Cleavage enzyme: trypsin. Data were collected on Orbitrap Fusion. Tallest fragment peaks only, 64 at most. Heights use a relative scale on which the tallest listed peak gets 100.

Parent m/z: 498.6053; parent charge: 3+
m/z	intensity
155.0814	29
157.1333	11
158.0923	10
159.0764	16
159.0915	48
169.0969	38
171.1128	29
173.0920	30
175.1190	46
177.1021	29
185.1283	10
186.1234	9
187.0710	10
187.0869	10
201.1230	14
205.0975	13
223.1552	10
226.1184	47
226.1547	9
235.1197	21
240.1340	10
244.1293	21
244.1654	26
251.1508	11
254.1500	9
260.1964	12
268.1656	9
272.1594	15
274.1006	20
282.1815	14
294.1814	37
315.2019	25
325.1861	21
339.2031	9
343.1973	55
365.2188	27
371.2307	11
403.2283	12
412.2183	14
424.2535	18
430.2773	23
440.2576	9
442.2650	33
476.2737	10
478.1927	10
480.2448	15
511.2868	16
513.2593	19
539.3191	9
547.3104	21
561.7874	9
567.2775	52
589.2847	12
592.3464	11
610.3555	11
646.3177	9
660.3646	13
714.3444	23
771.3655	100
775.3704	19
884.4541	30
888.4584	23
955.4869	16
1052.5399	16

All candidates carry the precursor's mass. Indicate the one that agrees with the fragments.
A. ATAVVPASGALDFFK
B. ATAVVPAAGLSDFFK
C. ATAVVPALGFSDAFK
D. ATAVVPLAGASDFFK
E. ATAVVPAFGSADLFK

It's C: ATAVVPALGFSDAFK.

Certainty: 0.99
Peak labels: b2-H2O (155.0814), internal AL-CO (157.1333), internal DA-CO (159.0764), internal PA (169.0969), internal AV (171.1128), b2 (173.0920), internal GF-CO (177.1021), internal AL (185.1283), internal DA (187.0710), internal GF (205.0975), b3-H2O (226.1184), b3 (244.1293), internal TAV-H2O (254.1500), internal VPA (268.1656), internal TAV (272.1594), internal SDA (274.1006), internal PAL (282.1815), y2 (294.1814), a4 (315.2019), b4-H2O (325.1861), internal PALG (339.2031), b4 (343.1973), y3 (365.2188), internal TAVV (371.2307), b5-H2O (424.2535), b5 (442.2650), y4 (480.2448), b6 (539.3191), y5 (567.2775), b7-H2O (592.3464), b7 (610.3555), y6 (714.3444), y7 (771.3655), y8 (884.4541), y9 (955.4869), y10 (1052.5399)